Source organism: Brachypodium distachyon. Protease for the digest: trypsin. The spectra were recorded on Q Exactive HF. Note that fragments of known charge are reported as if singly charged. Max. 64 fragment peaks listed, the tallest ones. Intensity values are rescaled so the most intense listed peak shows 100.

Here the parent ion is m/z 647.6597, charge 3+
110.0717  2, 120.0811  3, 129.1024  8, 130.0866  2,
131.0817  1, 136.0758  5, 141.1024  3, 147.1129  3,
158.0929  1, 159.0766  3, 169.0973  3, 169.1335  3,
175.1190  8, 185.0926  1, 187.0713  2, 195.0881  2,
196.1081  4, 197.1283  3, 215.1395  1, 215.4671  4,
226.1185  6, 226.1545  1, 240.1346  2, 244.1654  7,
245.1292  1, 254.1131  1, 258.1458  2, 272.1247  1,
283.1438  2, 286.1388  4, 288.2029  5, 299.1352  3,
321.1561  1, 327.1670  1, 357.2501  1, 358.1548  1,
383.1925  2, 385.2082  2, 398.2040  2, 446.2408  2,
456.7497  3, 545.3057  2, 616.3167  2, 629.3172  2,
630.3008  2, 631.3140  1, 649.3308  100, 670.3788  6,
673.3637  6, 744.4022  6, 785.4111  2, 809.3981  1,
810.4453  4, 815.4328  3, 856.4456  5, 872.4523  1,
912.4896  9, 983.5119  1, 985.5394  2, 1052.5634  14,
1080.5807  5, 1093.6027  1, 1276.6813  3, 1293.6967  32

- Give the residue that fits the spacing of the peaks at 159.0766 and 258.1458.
  Gap 99.0692: valine (V), residue mass 99.0684.

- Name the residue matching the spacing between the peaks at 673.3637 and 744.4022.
  Gap 71.0385: alanine (A), residue mass 71.0371.

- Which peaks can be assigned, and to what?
  175.1190 is y1 +R, 446.2408 is y4 +AAE, 545.3057 is y5 +V, 673.3637 is y7 +GA, 744.4022 is y8 +A, 815.4328 is y9 +A, 912.4896 is y10 +P, 456.7497 is y10^2, 1080.5807 is y12 +PA, 159.0766 is b2 +SA, 258.1458 is b3 +V, 158.0929 is y1-17, 240.1346 is b3-18, 327.1670 is b4-18, 398.2040 is b5-18, 131.0817 is a2

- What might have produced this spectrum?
  SAVSAPSSSSPAPAAGAVAAER
Probability: 99%